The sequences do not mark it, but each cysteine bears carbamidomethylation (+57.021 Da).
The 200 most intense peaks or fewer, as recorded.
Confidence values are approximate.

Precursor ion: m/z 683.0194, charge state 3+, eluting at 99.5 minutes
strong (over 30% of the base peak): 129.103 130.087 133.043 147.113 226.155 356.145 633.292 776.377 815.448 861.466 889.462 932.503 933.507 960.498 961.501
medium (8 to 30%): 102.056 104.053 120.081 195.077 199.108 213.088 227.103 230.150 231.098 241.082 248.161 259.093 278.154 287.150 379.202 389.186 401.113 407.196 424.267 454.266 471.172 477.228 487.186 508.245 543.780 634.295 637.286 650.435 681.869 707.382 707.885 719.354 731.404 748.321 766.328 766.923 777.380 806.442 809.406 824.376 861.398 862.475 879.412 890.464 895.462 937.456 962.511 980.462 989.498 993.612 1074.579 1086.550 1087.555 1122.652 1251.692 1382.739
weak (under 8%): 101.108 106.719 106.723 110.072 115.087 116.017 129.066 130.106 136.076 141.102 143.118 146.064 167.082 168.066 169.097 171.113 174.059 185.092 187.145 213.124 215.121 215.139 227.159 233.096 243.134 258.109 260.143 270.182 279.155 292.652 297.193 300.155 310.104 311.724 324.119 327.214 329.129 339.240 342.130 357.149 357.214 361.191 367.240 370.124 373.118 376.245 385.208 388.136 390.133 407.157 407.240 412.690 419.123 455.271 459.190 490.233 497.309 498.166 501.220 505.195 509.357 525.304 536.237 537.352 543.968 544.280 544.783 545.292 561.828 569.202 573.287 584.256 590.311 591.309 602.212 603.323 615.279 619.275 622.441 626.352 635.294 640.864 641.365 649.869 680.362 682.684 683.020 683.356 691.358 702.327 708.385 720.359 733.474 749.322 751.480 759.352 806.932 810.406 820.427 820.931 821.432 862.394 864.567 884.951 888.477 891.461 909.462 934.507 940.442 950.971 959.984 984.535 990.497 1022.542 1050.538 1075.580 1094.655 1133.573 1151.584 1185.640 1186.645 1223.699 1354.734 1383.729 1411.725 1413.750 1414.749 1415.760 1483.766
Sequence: [+43.0058]-MFRIEGLAPKLDPEEMK (prob. 0.75)
Precursor neutral mass: 2046.036 Da
Peak assignments:
101.108	immonium K
102.056	immonium E
104.053	immonium M
120.081	immonium F
129.103	y_1-H2O
130.087	y_1-NH3
130.106	y_1-H2O isotope
147.113	y_1
260.143	y_2-H2O
278.154	y_2
279.155	y_2 isotope
287.150	b_4-H2O++
297.193	internal APK
300.155	internal IEG
324.119	internal DPE-H2O
339.240	internal PKL
342.130	internal DPE
356.145	internal PEE
357.149	internal PEE isotope
357.214	internal KLD
389.186	b_6++
390.133	internal EEM
407.196	y_3
454.266	internal PKLD
455.271	internal PKLD isotope
471.172	internal DPEE
487.186	internal PEEM
536.237	y_4
543.780	y_9++
544.280	y_9++ isotope
544.783	y_9++ 2nd isotope
591.309	b_4
615.279	y_5-H2O
633.292	y_5
634.295	y_5 isotope
635.294	y_5 2nd isotope
680.362	internal PKLDPE
683.020	prec+++
683.356	prec+++ isotope
748.321	y_6
749.322	y_6 isotope
820.931	b_14++
821.432	b_14++ isotope
861.398	y_7
862.394	y_7 isotope
950.971	b_16++
989.498	y_8
990.497	y_8 isotope
1086.550	y_9
1087.555	y_9 isotope
1186.645	b_10
1414.749	b_12
1415.760	b_12 isotope

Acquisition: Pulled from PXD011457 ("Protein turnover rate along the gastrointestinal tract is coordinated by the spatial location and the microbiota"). Organism(s): Mus musculus. The sample: fraction: SAX fraction pH 3. The proteins had been digested by trypsin. The method of fragmentation was HCD.